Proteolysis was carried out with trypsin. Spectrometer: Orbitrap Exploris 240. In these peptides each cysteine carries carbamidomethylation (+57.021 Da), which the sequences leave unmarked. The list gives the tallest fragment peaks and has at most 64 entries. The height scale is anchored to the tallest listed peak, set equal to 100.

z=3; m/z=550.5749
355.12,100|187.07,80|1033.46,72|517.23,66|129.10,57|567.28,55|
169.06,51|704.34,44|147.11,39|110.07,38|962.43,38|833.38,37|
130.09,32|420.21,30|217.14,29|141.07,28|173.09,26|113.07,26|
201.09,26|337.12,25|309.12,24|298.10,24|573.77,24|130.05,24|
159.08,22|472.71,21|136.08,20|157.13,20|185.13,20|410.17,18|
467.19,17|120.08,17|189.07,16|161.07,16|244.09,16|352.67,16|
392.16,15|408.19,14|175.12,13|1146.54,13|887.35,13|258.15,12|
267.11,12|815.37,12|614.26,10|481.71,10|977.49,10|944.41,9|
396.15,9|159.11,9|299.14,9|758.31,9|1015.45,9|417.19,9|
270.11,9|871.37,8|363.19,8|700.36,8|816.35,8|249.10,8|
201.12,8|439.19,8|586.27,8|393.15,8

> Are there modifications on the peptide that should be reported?
Modifications to report: none.

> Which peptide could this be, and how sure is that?
EGEGMIAEEHFGSEK 99%

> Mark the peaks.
{"y1": 147.11, "y3": 363.19, "y4": 420.21, "y5": 567.28, "y6": 704.34, "y6^2": 352.67, "y7": 833.38, "y7^2": 417.19, "y8": 962.43, "y8^2": 481.71, "y9": 1033.46, "y9^2": 517.23, "y10": 1146.54, "y10^2": 573.77, "b2": 187.07, "y1-18": 129.10, "y1-17": 130.09, "y2-18": 258.15, "y3-18^2": 173.09, "y7-18": 815.37, "y7-17": 816.35, "y7-18^2": 408.19, "y8-18": 944.41, "y8-18^2": 472.71, "y9-18": 1015.45, "b2-18": 169.06, "b3-18": 298.10, "b4-18": 355.12, "a2": 159.08, "int. IA-28": 157.13, "int. GM-28": 161.07, "int. IA": 185.13, "int. GM": 189.07, "int. AE": 201.09, "int. GEG": 244.09, "int. EH-18": 249.10, "int. EH": 267.11, "int. EEH": 396.15, "int. AEEH": 467.19, "immonium H": 110.07, "immonium F": 120.08}

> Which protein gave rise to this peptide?
Spectrin beta chain (SPTBN1, G1SN11), residues 700 to 714.

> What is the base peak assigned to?
You are looking at b4-18 at m/z 355.12, which corresponds to the first 4 residues (EGEG), charge 1+ after loss of water.